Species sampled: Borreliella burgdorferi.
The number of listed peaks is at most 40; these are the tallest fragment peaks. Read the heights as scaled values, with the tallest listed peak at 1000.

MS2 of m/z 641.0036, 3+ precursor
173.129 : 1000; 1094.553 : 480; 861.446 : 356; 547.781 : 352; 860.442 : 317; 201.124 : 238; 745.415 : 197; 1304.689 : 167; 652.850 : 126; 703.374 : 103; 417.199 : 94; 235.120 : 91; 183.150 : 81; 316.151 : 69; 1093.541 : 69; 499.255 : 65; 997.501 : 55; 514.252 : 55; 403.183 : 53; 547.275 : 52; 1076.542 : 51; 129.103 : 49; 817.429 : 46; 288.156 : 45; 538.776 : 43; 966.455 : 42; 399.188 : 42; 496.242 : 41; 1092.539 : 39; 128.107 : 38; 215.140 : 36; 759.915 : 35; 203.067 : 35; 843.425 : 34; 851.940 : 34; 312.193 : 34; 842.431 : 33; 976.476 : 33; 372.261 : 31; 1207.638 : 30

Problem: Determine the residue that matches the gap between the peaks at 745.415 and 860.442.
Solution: The spacing comes out at 115.027. That corresponds to asparagine (N) with deamidation, residue mass 115.027.

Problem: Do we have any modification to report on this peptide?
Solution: Yes, list deamidation on N11 and carbamidomethylation on C13.

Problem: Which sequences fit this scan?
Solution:
- SISDITPIPHN(deam)GC(cam)RPKK (very strong, 99%)

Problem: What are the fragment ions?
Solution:
mz,ion
129.103,y1-H2O
173.129,a2
201.124,b2
203.067,internal SD
215.140,internal IT
235.120,internal PH
288.156,b3
312.193,internal ITP
316.151,internal ISD
372.261,y3
403.183,b4
417.199,internal SDIT
499.255,y8++
547.781,y9++
652.850,y11++
703.374,y12++
745.415,y6
759.915,y13++
817.429,y14++
851.940,y15-H2O++
860.442,y7
997.501,y8
1094.553,y9
1207.638,y10
1304.689,y11

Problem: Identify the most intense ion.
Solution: m/z: 173.129 | Ion: a2 | Description: the first 2 residues (SI), charge 1+, minus CO

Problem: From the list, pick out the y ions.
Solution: y3, y6, y7, y8, y9, y10, y11, y12, y13 and y14.